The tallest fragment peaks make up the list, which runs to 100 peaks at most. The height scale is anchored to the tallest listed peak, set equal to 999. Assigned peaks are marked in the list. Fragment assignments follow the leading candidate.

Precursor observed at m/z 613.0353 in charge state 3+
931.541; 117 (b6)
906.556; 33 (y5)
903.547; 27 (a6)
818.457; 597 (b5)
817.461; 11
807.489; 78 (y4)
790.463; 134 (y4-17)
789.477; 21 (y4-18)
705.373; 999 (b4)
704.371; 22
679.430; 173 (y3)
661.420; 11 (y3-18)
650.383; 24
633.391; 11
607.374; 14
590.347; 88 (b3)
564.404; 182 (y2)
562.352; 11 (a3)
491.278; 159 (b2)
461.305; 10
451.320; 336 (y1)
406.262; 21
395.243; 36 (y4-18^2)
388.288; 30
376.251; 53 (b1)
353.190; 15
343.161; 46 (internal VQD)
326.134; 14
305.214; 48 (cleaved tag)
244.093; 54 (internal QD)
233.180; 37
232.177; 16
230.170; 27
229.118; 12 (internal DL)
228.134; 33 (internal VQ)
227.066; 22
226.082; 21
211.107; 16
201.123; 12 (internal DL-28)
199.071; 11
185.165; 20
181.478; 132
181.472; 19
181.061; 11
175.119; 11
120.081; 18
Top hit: (+304.21)-ADVDLIVQDLK(+304.21) [99%]
Mods: a TMTpro tag on the N-terminus and a TMTpro tag on K11; Chemical formula: C70[13C]14H143N15[15N]4O25; Calculated mass: 1836.0854 Da; Mass error: -0.7 ppm; Explained intensity: 86%; Bond coverage: 10 of 10

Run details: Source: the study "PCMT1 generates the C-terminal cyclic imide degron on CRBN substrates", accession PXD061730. The study's record names Homo sapiens and Mus musculus. Conditions of this sample: run type: fraction series; material: hippocampus; tmt channels: wild type and Crbn knockout mice (4 each); fraction: 4. Peptides were produced with trypsin as the protease. Setup: Orbitrap Eclipse, HCD.